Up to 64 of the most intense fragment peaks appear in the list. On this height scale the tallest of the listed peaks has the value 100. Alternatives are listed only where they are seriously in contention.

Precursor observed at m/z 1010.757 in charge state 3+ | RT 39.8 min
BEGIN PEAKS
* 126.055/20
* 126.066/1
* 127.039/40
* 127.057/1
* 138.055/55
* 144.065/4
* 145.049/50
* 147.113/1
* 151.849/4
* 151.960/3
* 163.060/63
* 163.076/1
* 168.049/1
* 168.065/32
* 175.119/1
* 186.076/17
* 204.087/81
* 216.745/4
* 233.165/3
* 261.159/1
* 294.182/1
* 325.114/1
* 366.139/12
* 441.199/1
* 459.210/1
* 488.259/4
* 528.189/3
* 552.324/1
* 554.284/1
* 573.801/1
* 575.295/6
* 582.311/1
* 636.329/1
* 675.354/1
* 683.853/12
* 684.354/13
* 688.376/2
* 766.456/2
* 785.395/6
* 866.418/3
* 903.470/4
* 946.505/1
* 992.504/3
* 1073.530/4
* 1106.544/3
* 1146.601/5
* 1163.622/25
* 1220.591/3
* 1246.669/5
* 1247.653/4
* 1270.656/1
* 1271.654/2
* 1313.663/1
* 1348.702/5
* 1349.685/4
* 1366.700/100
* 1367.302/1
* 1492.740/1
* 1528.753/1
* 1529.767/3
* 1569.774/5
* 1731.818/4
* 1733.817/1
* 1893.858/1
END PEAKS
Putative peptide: IFTN[Glycan:HexNAc2Hex9]ISGHFK isolated at M+2
Reliability: good, 90%
Runners-up: nothing close
Mods: an N-glycan of composition HexNAc2Hex9 on N4
Formula: C125H198N16O69
Calculated mass: 3027.2477 Da
Intensity explained: 60%
Cleavages seen: 6 of 9
Protein match: Mucin-2 (Fcgbpl1, E9PVG8)
Residues: 649-658
Organism: Mus musculus
Precursor neutral mass: 3029.249 Da (M+2 peak)
Residues the ladder does not order: I1-F2, T3-N4, G7-H8
Interpreted peaks:
ion	m/z
Y1	1366.700
HexNAc	204.087
HexNAc fragment	138.055
HexNAc-2H2O	168.065
Y0	1163.622
HexNAc-H2O	186.076
Y1^2 iso1	684.354
HexHexNAc	366.139
Y1^2	683.853
y5	575.295
y7-NH3	785.395
Y2	1569.774
y8	903.470
HexNAc fragment	144.065
y4	488.259
Y3^2	866.418
a2	233.165
Hex2HexNAc	528.189
y6	688.376
Y0^2	582.311
y2	294.182
y1	147.113
b2	261.159

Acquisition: The sample under study is from Mus musculus. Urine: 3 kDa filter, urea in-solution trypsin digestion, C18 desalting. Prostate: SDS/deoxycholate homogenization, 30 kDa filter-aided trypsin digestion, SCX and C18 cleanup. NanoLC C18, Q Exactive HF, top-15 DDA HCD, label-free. Experimental condition: material: prostate; treatment: untreated; time: 8 weeks. The digesting enzyme was trypsin. Fragmentation was done with HCD.